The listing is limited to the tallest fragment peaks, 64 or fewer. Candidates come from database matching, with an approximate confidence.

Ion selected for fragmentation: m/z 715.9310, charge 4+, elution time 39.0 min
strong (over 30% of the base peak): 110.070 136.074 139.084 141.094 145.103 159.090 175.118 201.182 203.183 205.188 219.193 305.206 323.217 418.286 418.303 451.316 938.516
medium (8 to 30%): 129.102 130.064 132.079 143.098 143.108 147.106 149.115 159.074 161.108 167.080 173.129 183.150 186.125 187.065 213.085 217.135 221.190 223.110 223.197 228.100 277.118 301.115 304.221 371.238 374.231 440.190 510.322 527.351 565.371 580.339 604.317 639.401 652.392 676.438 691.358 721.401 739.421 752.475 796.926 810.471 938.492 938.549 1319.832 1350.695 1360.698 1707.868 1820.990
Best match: [iTRAQ8plex]-IFSSAQWLSGVK[iTRAQ8plex]PVLSTK[iTRAQ8plex] [very high]
Share of listed intensity explained: 21%
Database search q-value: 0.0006
Ion assignments:
* 159.090 = imm. W
* 418.303 = b1
* 451.316 = y1
* 565.371 = b2
* 639.401 = y3
* 652.392 = b3
* 721.401 = b4-H2O
* 739.421 = b4
* 752.475 = y4
* 810.471 = b5
* 938.516 = b6

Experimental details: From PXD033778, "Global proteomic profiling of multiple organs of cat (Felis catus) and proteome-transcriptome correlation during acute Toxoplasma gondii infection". Species of origin: Felis catus. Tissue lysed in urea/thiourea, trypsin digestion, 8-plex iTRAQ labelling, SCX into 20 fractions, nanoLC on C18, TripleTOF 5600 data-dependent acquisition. Conditions of this sample: time: 7 days post-infection. Proteolysis: trypsin. Acquisition instrument: TripleTOF 5600.